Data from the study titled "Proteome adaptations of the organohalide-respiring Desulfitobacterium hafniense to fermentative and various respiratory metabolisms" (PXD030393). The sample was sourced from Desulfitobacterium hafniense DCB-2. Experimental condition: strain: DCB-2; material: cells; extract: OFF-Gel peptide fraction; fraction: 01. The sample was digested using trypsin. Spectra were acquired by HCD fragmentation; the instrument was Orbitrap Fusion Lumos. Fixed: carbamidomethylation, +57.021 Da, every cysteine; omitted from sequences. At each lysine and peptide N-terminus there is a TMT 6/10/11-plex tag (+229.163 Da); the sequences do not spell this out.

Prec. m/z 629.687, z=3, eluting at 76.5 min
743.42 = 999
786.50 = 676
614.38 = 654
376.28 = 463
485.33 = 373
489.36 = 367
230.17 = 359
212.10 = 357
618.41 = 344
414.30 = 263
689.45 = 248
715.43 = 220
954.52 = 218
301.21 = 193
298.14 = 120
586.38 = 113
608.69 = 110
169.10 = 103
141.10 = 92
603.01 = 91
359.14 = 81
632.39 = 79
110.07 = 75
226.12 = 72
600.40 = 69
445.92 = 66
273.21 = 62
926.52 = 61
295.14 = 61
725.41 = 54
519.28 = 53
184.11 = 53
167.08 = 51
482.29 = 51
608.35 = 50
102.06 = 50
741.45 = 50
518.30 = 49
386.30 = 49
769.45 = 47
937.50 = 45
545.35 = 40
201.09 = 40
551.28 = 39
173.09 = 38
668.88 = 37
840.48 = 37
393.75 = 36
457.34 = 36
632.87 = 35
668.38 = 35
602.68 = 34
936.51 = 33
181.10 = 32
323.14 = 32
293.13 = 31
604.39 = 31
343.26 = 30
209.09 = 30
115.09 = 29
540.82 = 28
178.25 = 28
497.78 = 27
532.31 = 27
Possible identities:
1. ALAEEPNM[Oxidation]PAEIK, probability 99%
Modified residues: oxidation on M8 | Explained intensity: 83% | Bond coverage: 12 of 12 | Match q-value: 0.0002 | Source protein: Prokaryotic membrane lipoprotein lipid attachment site profile (Dhaf_3681, B8FR11) | Residues: 240-252 | Taxon: Desulfitobacterium hafniense | Observed mass: 1886.039 Da | Residues whose order the peaks leave open: none
Peak identities: E immonium 102.06 | PA-CO internal 141.10 | PA internal 169.10 | AE-CO internal 173.09 | PN-CO internal 184.11 | AE internal 201.09 | PN internal 212.10 | cleaved tag 230.17 | a1 273.21 | PAE internal 298.14 | b1 301.21 | PNM[Oxidation] internal 359.14 | y1 376.28 | a2 386.30 | y5++ 393.75 | b2 414.30 | a3 457.34 | b3 485.33 | y2 489.36 | a4 586.38 | y3-H2O 600.40 | precursor-CH4SO+++ 608.35 | b4 614.38 | y3 618.41 | y4 689.45 | a5 715.43 | b5-H2O 725.41 | b5 743.42 | y5 786.50 | b6 840.48 | a7 926.52 | b7-H2O 936.51 | b7-NH3 937.50 | b7 954.52